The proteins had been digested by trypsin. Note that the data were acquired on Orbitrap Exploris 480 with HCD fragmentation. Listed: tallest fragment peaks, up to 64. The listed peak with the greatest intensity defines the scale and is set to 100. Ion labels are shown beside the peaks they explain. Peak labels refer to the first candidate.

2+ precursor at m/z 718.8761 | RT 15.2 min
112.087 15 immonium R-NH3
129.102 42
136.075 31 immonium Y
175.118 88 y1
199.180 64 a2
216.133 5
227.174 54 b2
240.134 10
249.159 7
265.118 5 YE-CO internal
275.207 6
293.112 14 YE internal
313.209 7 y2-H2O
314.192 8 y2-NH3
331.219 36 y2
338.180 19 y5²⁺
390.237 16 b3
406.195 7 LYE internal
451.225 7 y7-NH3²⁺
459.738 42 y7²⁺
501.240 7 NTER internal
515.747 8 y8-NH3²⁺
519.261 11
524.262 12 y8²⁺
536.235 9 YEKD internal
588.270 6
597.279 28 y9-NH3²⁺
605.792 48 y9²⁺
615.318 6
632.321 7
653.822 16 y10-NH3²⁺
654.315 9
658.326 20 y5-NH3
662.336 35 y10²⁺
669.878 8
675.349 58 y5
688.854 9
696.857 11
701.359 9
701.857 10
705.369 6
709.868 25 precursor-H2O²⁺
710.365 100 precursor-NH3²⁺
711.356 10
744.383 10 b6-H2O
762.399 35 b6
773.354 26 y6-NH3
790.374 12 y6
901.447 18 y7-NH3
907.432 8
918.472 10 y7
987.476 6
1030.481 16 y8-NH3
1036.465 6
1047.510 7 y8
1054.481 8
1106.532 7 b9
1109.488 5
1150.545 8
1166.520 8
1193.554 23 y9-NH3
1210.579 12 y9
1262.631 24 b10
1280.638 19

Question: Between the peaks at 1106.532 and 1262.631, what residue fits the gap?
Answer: The gap is 156.099, which matches arginine (R), residue mass 156.101.

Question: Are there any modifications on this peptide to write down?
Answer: None to report.

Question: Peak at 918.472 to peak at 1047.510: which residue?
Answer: The match is glutamate (E): gap 129.038, residue mass 129.043.

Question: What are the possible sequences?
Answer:
* ILYEKDNTERR (secure, 99%)

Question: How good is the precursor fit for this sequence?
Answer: A theoretical m/z of 718.8782 puts the error at -3.0 ppm.